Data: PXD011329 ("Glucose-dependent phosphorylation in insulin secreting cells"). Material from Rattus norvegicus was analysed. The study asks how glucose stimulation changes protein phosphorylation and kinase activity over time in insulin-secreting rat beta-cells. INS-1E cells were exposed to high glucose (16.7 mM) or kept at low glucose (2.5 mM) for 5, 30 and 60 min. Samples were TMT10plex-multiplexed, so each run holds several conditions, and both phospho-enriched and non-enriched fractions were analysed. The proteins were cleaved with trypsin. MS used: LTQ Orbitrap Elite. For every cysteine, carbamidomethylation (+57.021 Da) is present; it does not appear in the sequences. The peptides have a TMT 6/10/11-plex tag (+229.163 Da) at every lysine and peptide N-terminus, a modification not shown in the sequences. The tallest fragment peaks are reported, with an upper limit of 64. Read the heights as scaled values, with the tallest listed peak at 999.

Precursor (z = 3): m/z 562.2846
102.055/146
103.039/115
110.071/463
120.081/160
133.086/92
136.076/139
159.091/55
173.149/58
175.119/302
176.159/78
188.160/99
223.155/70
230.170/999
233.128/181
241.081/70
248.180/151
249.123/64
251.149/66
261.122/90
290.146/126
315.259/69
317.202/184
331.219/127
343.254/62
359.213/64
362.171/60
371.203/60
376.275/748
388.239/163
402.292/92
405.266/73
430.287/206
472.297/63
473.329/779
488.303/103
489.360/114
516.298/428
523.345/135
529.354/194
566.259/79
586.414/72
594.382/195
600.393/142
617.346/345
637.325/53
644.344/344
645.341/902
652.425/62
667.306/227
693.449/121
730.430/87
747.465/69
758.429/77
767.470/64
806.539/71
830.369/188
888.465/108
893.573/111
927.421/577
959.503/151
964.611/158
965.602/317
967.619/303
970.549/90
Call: TGQEIPYTFEDR (near certain)
Modifications: only the fixed ones
Formula: C72[13C]4H114N17[15N]O25
Calculated mass: 1683.8307 Da
Mass error: +0.8 ppm
Share of listed intensity explained: 43%
Cleavages seen: 10 of 11
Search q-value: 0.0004
Protein's organism: Rattus norvegicus
Residues the ladder does not order: F9-E10
Ions assigned: 230.170 -> tag ion, 645.341 -> b4, 927.421 -> y7, 516.298 -> b3, 617.346 -> a4, 175.119 -> y1, 667.306 -> y5, 830.369 -> y6, 388.239 -> b2, 120.081 -> immonium F, 102.055 -> immonium E, 136.076 -> immonium Y, 331.219 -> b1, 290.146 -> y2, 488.303 -> a3, 730.430 -> a5, 566.259 -> y4, 758.429 -> b5, 362.171 -> int. PYT